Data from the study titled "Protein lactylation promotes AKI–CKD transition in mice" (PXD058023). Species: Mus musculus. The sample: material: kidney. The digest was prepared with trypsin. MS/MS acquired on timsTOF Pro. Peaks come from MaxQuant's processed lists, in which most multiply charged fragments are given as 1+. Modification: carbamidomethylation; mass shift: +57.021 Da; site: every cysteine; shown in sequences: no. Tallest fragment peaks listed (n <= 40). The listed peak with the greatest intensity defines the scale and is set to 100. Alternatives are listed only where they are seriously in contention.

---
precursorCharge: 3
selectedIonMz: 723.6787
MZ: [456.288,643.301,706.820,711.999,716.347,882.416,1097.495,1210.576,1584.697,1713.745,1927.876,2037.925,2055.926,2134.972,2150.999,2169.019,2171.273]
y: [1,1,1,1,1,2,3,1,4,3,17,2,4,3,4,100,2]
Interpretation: LQK[hydroxyisobutyryl]EMQDLSEFCSDKPK
Conf.: 40%
Precursor neutral mass: 2168.014 Da
Fragment matches:
2169.019 precursor
1927.876 y15
1584.697 y13
2055.926 y16
1713.745 y14
1097.495 y9
2037.925 y16-H2O
456.288 b3
643.301 y15(3+)
1210.576 y10
716.347 y6-H2O